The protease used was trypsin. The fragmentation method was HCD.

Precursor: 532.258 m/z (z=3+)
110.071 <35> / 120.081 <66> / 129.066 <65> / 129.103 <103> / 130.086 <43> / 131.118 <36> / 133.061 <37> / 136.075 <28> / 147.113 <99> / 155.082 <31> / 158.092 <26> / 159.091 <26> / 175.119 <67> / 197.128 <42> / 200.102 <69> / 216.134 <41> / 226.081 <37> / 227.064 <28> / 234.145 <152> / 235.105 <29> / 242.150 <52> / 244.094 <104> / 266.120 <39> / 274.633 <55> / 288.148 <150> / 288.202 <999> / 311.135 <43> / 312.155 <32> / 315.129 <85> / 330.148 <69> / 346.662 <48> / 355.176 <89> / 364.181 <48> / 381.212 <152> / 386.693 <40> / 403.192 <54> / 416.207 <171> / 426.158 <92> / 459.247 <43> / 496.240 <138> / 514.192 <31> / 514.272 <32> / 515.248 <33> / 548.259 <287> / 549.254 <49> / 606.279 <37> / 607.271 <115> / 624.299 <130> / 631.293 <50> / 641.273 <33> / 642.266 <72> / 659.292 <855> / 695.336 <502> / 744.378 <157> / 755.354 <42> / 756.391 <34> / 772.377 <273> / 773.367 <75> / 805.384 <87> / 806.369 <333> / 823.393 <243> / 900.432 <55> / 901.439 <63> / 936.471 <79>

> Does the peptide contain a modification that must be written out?
Negative.

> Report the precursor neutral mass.
From (m/z − 1.00728) × 3 we get 1593.752 Da.

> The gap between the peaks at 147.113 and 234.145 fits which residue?
The interval measures 87.032 and matches serine (S), residue mass 87.032.

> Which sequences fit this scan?
  RMQDQLQAQDFSK - 99%

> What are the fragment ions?
F immonium = 120.08 | y1-H2O = 129.10 | y1-NH3 = 130.09 | y1 = 147.11 | internal QA = 200.10 | y2-H2O = 216.13 | y2 = 234.15 | internal FS = 235.11 | internal QL = 242.15 | internal QD = 244.09 | b4++ = 266.12 | b2 = 288.15 | internal AQD = 315.13 | b5++ = 330.15 | y3 = 381.21 | b6++ = 386.69 | y7-H2O++ = 403.19 | b3 = 416.21 | y4 = 496.24 | y5-NH3 = 607.27 | y5 = 624.30 | a5 = 631.29 | b5-NH3 = 642.27 | b5 = 659.29 | y6 = 695.34 | a6 = 744.38 | b6-NH3 = 755.35 | b6 = 772.38 | y7-H2O = 805.38 | y7-NH3 = 806.37 | y7 = 823.39 | b7 = 900.43 | b7 13C = 901.44 | y8 = 936.47

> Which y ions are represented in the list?
y1, y2, y3, y4, y5, y6, y7 and y8.